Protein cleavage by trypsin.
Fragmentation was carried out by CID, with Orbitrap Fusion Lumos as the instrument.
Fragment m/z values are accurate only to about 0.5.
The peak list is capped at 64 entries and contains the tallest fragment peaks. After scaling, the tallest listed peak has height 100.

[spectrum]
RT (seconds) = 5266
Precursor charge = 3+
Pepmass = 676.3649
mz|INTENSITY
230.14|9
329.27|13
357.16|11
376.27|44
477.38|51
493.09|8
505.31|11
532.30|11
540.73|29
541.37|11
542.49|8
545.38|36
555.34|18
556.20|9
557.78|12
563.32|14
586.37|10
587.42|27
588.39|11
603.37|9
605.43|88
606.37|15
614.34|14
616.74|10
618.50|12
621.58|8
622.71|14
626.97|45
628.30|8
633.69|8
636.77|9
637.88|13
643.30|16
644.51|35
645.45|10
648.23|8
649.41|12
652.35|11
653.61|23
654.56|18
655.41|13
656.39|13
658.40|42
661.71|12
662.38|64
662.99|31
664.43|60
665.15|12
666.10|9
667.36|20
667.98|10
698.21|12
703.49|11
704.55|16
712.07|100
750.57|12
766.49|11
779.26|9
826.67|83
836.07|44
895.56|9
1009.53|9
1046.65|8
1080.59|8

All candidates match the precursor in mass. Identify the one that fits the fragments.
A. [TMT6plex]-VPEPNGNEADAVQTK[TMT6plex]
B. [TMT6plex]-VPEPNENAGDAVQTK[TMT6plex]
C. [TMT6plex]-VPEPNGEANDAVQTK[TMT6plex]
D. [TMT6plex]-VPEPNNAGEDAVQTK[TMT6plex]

The peptide is [TMT6plex]-VPEPNENAGDAVQTK[TMT6plex] (B).

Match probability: 0.99
Peak assignments: 712.07 [b_12²⁺]; 605.43 [y_3]; 826.67 [b_14²⁺]; 662.38 [b_11²⁺]; 477.38 [y_2]; 626.97 [b_10²⁺]; 376.27 [y_1]; 540.73 [b_8²⁺]; 587.42 [y_3-H2O]; 555.34 [b_3]; 704.55 [y_4]; 606.37 [y_3+i]; 329.27 [b_1]; 505.31 [b_7²⁺]; 766.49 [b_5]; 652.35 [b_4]; 895.56 [b_6]; 1009.53 [b_7]; 556.20 [b_3+i]; 1080.59 [b_8]